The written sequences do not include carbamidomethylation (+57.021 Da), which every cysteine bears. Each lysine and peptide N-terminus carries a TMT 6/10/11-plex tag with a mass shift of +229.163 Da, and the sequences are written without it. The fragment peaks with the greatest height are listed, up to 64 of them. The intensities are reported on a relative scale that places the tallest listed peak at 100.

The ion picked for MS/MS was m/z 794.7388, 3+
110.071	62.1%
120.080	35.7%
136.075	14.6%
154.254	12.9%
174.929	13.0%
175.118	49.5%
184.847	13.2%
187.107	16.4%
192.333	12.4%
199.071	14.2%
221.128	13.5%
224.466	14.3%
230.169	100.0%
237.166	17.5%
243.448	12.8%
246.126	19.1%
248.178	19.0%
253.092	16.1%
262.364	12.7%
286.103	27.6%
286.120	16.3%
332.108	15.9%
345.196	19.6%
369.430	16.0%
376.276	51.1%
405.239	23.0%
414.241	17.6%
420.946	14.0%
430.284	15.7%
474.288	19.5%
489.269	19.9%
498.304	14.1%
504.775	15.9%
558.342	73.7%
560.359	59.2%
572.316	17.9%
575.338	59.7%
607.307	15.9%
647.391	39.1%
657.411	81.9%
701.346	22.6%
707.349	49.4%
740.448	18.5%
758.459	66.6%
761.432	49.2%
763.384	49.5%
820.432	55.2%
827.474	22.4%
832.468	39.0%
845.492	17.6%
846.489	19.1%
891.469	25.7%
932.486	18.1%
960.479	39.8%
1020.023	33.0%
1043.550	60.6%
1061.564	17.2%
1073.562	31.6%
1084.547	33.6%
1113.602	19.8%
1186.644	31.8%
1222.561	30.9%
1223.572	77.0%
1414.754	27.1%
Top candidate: LSGAVTSESVSDEAITQTMAR (near certain)
PTMs: only the fixed ones; Molecular formula: C95[13C]4H169N26[15N]O38S; Calculated monoisotopic mass: 2381.1947 Da; Precursor error: -0.1 ppm; Bond coverage: 11 of 20; Protein match: Threonine synthase-like 2 (THNSL2, A0ABI7W0C8); Organism: Felis catus
Annotation: {"y1": 175.118, "intact tag": 230.169, "int SDE": 332.108, "b2": 430.284, "b4": 558.342, "b5": 657.411, "y6": 707.349, "b6-H2O": 740.448, "b6": 758.459, "y7": 820.432, "b7-H2O": 827.474, "b7": 845.492, "b7 isotope": 846.489, "y8": 891.469, "b9-H2O": 1043.550, "b9": 1061.564, "y11": 1222.561}

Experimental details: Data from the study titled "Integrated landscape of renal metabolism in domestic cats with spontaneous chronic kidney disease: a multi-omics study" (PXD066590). The biological material was derived from Felis catus. Sample details: material: kidney cortex. The enzyme used for digestion was trypsin. MS/MS acquired on Orbitrap Fusion Lumos.